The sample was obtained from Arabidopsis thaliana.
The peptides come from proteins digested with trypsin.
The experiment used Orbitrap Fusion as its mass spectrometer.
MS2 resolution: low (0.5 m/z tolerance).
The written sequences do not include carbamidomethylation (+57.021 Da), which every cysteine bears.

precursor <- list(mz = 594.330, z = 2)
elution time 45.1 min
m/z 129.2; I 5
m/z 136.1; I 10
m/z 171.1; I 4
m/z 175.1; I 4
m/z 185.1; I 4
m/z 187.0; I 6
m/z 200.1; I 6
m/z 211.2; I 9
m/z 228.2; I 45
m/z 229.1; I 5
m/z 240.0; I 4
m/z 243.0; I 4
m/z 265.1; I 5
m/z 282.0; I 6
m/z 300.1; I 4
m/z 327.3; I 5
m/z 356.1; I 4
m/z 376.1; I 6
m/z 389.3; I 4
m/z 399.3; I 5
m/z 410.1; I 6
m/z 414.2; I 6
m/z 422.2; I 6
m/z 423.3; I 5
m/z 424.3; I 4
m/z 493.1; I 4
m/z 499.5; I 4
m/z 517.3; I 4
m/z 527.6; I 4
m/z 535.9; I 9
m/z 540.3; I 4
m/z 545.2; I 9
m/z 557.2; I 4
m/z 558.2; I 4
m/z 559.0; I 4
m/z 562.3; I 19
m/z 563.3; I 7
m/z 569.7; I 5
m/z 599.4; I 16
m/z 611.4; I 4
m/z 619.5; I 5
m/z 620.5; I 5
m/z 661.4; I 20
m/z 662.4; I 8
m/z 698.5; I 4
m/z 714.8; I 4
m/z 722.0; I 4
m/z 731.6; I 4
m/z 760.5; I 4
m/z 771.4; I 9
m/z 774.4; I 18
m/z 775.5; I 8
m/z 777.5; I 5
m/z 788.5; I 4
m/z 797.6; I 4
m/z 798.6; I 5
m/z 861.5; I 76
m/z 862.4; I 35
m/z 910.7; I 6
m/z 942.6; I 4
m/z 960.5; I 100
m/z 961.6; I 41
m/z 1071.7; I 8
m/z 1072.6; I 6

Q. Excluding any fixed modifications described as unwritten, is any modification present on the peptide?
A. Nope.

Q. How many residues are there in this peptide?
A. The peptide has 10 residues.

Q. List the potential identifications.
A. VQVSLVWNSR (confident)

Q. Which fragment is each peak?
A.
y1 175.1
a2 200.1
b2-NH3 211.2
b2 228.2
b3 327.3
y3 376.1
b4 414.2
y9-H2O++ 535.9
y4-NH3 545.2
y4 562.3
y4 isotope 563.3
y5 661.4
y5 isotope 662.4
y6 774.4
y6 isotope 775.5
y7 861.5
y7 isotope 862.4
y8-H2O 942.6
y8 960.5
y8 isotope 961.6

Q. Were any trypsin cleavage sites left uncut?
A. The peptide contains none.

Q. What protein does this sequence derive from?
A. At3g27180 (At3g27180, B3DNP3), residues 189 to 198 (not unique: other genes encoding it, 1).

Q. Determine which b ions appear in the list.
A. b2, b3 and b4.

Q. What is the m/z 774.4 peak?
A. m/z: 774.4 | Ion: y6 | Description: the last 6 residues (LVWNSR), charge 1+